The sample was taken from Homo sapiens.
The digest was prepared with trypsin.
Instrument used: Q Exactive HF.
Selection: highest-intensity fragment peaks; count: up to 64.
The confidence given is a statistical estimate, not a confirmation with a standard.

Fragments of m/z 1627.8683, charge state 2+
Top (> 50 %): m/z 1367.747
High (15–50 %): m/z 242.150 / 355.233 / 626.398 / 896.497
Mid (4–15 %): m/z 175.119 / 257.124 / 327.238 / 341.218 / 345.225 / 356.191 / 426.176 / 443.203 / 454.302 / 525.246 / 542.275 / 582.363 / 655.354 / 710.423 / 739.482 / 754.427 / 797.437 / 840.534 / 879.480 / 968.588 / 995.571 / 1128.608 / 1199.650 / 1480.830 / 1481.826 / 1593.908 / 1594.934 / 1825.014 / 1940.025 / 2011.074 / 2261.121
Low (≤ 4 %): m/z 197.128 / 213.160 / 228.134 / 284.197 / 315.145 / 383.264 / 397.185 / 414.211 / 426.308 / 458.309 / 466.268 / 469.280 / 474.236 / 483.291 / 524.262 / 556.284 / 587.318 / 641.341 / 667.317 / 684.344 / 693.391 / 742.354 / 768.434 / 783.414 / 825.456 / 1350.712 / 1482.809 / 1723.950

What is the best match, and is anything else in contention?
AAVLVQQWVSYADTELIPAAC[Carbamidomethyl]GATLPALGLR (99%)

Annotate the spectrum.
175.119 (y1), 213.160 (int. VL), 228.134 (int. VQ), 242.150 (b3), 257.124 (int. QQ), 284.197 (int. AVL), 315.145 (int. QW), 327.238 (a4), 341.218 (int. LVQ), 345.225 (y3), 355.233 (b4), 356.191 (int. VQQ), 383.264 (int. AVLV), 414.211 (int. QWV), 426.308 (a5), 443.203 (int. QQW), 454.302 (b5), 458.309 (y4), 469.280 (int. LVQQ), 542.275 (int. VQQW), 582.363 (b6), 626.398 (y6), 693.391 (b7-NH3), 710.423 (b7), 739.482 (y7), 840.534 (y8), 879.480 (b8-NH3), 896.497 (b8), 968.588 (y10), 995.571 (b9), 1199.650 (y12), 1350.712 (y14-NH3), 1367.747 (y14), 1480.830 (y15), 1481.826 (y15 iso1), 1593.908 (y16)